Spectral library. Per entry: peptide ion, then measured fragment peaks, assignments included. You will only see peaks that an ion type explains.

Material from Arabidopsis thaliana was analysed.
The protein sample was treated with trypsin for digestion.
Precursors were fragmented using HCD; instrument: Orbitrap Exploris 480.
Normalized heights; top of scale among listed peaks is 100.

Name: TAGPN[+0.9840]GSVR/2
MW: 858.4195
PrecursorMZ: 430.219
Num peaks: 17
129.0661 5 int AG
145.0975 78 a2
155.0816 16 b2-18
173.0925 37 b2
175.1192 11 y1
212.1034 5 b3-18
213.0877 5 int PN[+0.9840]
230.1142 8 b3
315.6647 80 y6^2
344.1764 17 y7^2
361.2214 5 y3
418.2419 27 y4
515.2566 4 y5-18
533.2684 100 y5
630.3210 20 y6
687.3430 53 y7
758.3852 10 y8
Estimated confidence: fairly high

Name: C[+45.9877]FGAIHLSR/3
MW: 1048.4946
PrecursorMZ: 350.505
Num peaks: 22
120.0811 66 imm(F)
122.0097 28 a1
129.0665 7 int GA
175.1196 19 y1
205.0980 11 int FG
223.1560 8 int IH-28
245.1252 4 y2-17
251.1510 20 int IH
256.6514 99 y4^2
262.1519 31 y2
269.0786 57 a2
276.1350 8 int FGA
313.1936 31 y5^2
348.7122 15 y6^2
375.2360 70 y3
377.2229 64 y7^2
379.2093 7 int GAIH
450.7577 5 y8^2
512.2953 100 y4
625.3787 21 y5
696.4163 7 y6
753.4395 12 y7
Estimated confidence: high